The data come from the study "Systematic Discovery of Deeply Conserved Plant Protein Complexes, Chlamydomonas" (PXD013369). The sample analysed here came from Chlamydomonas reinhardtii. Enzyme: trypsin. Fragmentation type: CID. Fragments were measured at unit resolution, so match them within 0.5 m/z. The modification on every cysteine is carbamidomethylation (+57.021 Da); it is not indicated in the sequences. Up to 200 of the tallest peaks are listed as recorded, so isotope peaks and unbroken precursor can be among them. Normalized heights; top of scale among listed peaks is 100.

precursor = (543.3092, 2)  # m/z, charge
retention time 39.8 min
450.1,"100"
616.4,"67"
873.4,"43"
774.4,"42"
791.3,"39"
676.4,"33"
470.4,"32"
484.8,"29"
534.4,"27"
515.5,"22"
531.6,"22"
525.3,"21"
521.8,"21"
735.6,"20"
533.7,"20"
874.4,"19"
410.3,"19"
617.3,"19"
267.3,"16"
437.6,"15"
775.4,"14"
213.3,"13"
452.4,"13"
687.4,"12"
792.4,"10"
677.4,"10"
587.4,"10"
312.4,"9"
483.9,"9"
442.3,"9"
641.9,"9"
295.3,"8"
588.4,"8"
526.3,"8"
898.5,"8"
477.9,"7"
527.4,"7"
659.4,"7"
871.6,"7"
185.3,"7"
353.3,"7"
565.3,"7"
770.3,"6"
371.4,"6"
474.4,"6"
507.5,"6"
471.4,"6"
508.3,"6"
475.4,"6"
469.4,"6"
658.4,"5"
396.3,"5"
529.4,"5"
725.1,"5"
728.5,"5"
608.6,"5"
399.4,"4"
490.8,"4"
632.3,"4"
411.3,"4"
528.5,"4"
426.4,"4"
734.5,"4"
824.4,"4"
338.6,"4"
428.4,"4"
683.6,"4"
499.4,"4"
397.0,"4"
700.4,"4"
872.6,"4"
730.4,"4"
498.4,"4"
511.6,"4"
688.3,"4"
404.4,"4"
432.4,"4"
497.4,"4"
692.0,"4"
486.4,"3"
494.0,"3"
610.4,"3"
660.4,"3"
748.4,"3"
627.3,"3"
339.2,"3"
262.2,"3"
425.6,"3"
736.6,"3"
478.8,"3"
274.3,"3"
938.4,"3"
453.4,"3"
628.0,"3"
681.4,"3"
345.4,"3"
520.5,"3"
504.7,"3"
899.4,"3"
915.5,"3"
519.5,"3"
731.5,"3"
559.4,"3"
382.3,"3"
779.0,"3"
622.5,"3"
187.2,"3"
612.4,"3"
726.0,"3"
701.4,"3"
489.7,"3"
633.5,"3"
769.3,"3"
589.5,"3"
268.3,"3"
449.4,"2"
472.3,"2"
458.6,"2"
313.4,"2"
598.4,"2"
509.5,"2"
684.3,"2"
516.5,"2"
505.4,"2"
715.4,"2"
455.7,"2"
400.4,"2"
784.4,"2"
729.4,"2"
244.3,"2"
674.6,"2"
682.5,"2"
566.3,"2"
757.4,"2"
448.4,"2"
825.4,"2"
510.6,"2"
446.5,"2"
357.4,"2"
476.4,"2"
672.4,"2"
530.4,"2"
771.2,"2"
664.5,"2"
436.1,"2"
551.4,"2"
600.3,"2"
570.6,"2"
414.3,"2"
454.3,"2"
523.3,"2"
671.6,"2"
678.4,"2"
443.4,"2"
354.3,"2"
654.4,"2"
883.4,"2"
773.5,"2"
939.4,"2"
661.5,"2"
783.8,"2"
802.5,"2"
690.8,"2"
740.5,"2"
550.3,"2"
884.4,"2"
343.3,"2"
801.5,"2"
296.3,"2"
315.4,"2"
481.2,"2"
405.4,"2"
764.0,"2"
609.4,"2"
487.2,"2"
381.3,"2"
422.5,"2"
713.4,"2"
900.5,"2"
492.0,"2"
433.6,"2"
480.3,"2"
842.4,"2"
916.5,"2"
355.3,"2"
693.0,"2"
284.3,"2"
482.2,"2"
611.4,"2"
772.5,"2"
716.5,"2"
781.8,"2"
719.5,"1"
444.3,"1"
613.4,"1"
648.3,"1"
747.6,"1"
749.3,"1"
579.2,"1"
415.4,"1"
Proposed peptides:
1. VLVSAPAWSR	99%
PTMs: none
Chemical formula: C50H80N14O13
Calculated mass: 1084.6029 Da
Precursor mass error: +0.8 ppm
Share of listed intensity explained: 32%
Bond coverage: 5 of 9
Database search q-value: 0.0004
Source protein: tripeptidyl-peptidase II (CHLRE_16g675350v5, A0A2K3CVF8)
Taxon: Chlamydomonas reinhardtii
Precursor neutral mass: 1084.604 Da
Residues the ladder does not order: V1-L2, P6-W8, S9-R10
Peak identities: 213.3 = b2, 262.2 = y2, 295.3 = b3-NH3, 312.4 = b3, 437.6 = y8^2, 442.3 = a5, 452.4 = b5-H2O, 453.4 = b5-H2O M+1, 470.4 = b5, 471.4 = b5 M+1, 484.8 = y9-H2O^2, 534.4 = precursor-H2O^2, 598.4 = y5-H2O, 616.4 = y5, 617.3 = y5 M+1, 687.4 = y6, 688.3 = y6 M+1, 774.4 = y7, 775.4 = y7 M+1, 824.4 = b8, 825.4 = b8 M+1, 873.4 = y8, 874.4 = y8 M+1